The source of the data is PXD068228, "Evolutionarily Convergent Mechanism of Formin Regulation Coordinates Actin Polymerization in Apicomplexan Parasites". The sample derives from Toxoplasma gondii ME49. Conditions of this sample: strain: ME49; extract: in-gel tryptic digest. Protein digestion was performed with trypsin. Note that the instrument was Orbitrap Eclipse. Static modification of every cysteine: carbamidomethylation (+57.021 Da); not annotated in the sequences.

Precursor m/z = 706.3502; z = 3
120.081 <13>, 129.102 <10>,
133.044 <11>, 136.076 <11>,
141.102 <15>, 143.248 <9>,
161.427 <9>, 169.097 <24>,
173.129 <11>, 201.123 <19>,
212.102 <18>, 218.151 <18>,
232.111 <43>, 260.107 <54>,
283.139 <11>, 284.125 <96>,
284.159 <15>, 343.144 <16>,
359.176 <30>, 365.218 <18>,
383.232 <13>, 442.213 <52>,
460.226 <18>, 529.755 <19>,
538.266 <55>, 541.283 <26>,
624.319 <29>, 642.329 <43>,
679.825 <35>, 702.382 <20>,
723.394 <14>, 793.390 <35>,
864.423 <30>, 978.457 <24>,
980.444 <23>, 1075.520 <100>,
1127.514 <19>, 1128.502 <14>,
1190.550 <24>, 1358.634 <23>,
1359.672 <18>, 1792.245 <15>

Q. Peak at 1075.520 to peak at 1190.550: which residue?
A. The gap equals 115.030 and corresponds to aspartate (D), which has a residue mass of 115.027.

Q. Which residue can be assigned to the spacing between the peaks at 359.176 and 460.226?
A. Taking the difference yields 101.050, in agreement with threonine (T), residue mass 101.048.

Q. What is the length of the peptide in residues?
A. A total of 20 residues.

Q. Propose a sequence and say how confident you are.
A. CVVTVTVPADPNANTCTVAK (prob. 99%)

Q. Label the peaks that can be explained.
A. 1075.520 [y10] | 284.125 [internal PAD] | 538.266 [y10(2+)] | 260.107 [b2] | 442.213 [b4-H2O] | 232.111 [a2] | 642.329 [b6-H2O] | 793.390 [y7] | 679.825 [y13(2+)] | 864.423 [y8] | 359.176 [b3] | 541.283 [b5-H2O] | 1190.550 [y11] | 978.457 [y9] | 169.097 [internal PA] | 1358.634 [y13] | 529.755 [y10-NH3(2+)] | 201.123 [y2-NH3] | 218.151 [y2] | 460.226 [b4] | 212.102 [internal PN] | 141.102 [internal PA-CO] | 283.139 [internal PNA] | 133.044 [a1] | 129.102 [y1-H2O]

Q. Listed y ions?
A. y2, y7, y8, y9, y10, y11 and y13.

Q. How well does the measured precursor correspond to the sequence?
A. Theoretical m/z 706.3504; mass error -0.2 ppm.

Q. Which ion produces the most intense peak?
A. Assignment for m/z 1075.520: y10, i.e. the last 10 residues (PNANTCTVAK), charge 1+.

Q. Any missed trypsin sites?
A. Missed sites: 0.